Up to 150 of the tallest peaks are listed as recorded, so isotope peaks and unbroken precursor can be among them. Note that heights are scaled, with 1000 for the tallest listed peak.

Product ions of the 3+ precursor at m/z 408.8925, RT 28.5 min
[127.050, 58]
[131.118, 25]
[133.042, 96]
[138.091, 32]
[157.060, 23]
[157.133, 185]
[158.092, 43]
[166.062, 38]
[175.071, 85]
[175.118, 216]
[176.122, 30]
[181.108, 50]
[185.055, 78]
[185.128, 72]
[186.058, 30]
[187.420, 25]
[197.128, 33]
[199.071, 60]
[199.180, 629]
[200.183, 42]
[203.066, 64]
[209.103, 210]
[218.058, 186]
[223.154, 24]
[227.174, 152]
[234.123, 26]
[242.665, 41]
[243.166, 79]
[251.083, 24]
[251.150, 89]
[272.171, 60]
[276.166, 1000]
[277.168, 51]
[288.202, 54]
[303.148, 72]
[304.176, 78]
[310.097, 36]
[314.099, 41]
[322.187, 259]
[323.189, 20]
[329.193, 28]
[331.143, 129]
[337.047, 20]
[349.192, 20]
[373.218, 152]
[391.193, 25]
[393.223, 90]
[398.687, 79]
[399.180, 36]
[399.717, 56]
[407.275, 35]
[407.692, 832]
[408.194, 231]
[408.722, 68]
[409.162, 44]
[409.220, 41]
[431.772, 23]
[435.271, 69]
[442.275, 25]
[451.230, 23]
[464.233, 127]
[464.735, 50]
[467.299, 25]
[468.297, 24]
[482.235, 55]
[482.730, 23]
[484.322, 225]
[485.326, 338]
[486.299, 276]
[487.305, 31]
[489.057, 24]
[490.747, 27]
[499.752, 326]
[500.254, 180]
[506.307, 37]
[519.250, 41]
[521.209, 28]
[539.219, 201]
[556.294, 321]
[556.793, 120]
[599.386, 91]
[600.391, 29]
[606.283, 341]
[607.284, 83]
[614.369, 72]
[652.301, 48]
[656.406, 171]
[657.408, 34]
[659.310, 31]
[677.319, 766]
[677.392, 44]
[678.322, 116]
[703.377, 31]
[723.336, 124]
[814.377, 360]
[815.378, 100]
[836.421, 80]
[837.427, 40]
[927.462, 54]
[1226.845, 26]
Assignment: LLAIHASQDTR (prob. 99%)
Mods: none; Error: -5.4 ppm; Matched intensity: 56%; Cleavages seen: 10 of 10; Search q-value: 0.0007; From protein: Putative dephospho-CoA kinase, CoaE (NVIE_025120, A0A060HTJ2); Position in protein: 111-121; Organism: Nitrososphaera viennensis; Precursor neutral mass: 1223.656 Da; Order taken from the database: none
Explained peaks: {"157.133": "int(LA-CO)", "158.092": "y1-NH3", "175.118": "y1", "176.122": "y1 13C", "181.108": "int(HA-CO)", "185.128": "int(LA)", "199.180": "a2", "200.183": "a2 13C", "209.103": "int(HA)", "223.154": "int(IH-CO)", "227.174": "b2", "251.150": "int(IH)", "276.166": "y2", "277.168": "y2 13C", "322.187": "int(AIH)", "323.189": "int(AIH) 13C", "391.193": "y3", "393.223": "int(AIHA)", "398.687": "y7-H2O^2+", "399.180": "y7-NH3^2+", "409.220": "int(IHAS)", "435.271": "int(LAIH)", "464.233": "y8^2+", "464.735": "y8^2+ 13C", "490.747": "y9-H2O^2+", "499.752": "y9^2+", "500.254": "y9^2+ 13C", "519.250": "y4", "556.294": "y10^2+", "556.793": "y10^2+ 13C", "606.283": "y5", "607.284": "y5 13C", "659.310": "y6-H2O", "677.319": "y6", "678.322": "y6 13C", "814.377": "y7", "815.378": "y7 13C", "927.462": "y8"}

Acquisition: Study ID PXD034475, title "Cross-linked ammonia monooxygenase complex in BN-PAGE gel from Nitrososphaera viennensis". The biological source of the sample is Nitrososphaera viennensis EN76. The peptides come from proteins digested with trypsin. Spectra from Q Exactive HF, fragmentation method HCD.